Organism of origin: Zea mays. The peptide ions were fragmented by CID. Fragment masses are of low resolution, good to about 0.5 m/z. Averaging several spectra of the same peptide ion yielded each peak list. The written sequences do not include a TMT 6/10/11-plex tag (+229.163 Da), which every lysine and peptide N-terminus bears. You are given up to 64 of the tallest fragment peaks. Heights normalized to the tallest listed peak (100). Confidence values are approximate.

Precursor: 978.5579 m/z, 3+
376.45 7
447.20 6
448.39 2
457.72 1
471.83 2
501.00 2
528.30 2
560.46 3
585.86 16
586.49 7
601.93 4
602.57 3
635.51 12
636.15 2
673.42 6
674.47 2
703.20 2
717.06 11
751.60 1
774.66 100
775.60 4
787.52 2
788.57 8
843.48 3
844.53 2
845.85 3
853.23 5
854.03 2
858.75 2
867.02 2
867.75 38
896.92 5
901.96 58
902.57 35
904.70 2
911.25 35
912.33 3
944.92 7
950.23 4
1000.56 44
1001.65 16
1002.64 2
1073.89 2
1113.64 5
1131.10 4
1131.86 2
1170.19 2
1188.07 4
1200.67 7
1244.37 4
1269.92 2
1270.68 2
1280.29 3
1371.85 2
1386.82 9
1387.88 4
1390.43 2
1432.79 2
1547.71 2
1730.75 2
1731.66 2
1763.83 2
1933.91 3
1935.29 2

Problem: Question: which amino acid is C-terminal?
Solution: K, that is, lysine.

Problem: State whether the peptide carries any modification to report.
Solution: No, there is none to report.

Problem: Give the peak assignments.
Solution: 376.45 -> y1+ +K, 447.20 -> y2+ +A, 560.46 -> y3+ +L, 673.42 -> y4+ +L, 788.57 -> y5+ +D, 1000.56 -> y7+ +PD, 1113.64 -> y8+ +I, 1200.67 -> y9+ +S, 1386.82 -> y10+ +W, 1763.83 -> y13+ +VYD, 528.30 -> b5++, 585.86 -> b6++ +D, 1269.92 -> b7+ +V, 635.51 -> b7++, 1432.79 -> b8+ +Y, 717.06 -> b8++, 1547.71 -> b9+ +D, 774.66 -> b9++, 867.75 -> b10++ +W, 911.25 -> b11++ +S, 1933.91 -> b12+ +I, 1073.89 -> b14++ +PD, 1131.10 -> b15++ +D, 1244.37 -> b17++ +LL, 901.96 -> b11-H2O++, 448.39 -> y2+ 13C, 674.47 -> y4+ 13C, 1001.65 -> y7+ 13C, 1387.88 -> y10+ 13C

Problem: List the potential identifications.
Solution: {"IKQNLDVYDWSIPDDLLAK": "very high, 99%"}

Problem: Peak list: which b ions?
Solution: b5, b6, b7, b8, b9, b10, b11, b12, b14, b15 and b17.

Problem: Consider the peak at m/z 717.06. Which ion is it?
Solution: You are looking at b8++ at m/z 717.06, which corresponds to the first 8 residues (IKQNLDVY), charge 2+.